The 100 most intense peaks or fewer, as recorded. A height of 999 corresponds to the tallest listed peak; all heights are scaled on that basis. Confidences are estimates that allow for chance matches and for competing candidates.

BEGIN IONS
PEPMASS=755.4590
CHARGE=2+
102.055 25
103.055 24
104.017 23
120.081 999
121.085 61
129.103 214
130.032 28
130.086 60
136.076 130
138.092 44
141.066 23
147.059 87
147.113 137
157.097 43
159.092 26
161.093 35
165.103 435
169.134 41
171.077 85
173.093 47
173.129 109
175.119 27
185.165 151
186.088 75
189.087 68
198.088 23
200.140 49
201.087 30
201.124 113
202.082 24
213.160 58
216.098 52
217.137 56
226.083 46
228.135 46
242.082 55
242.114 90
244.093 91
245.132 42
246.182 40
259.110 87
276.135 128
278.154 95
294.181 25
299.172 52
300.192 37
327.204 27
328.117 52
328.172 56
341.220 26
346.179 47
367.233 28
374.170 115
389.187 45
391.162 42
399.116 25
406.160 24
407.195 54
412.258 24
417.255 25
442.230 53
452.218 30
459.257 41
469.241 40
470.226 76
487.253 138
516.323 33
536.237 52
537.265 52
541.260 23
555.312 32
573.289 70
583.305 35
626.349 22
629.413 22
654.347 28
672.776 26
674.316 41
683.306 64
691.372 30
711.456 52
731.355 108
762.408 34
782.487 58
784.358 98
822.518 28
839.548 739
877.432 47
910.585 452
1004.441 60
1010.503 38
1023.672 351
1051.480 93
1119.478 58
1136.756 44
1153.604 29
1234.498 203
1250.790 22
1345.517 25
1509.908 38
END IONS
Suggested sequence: STANLLAPIIVNRK
Estimated confidence: 99%
PTMs: none
Mass error: -0.3 ppm
Share of listed intensity explained: 37%
Source protein: Flagellar assembly factor FliW (fliW, P96503)
Measured neutral mass: 1508.903 Da
Order taken from the database: S1-T2, P8-I9, N12-R13
Fragment annotation: 839.548 y7 | 910.585 y8 | 1023.672 y9 | 129.103 y1-H2O | 487.253 b5 | 147.113 y1 | 374.170 b4 | 242.114 b3-H2O | 171.077 b2-H2O | 470.226 b5-NH3 | 189.087 b2 | 130.086 y1-NH3 | 299.172 int(ANL) | 1136.756 y10 | 459.257 a5 | 469.241 b5-H2O | 1509.908 precursor | 161.093 a2 | 583.305 b6-NH3 | 516.323 y4 | 654.347 b7-NH3 | 822.518 y7-NH3 | 327.204 int(IVN) | 341.220 int(NLL) | 417.255 y3 | 412.258 int(ANLL) | 1250.790 y11 | 629.413 y5

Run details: The sample was sourced from Bacillus subtilis subsp. subtilis str. 168. Recorded for this sample: strain: 168. Proteolytic enzyme: trypsin. Mass spectrometer: Q Exactive.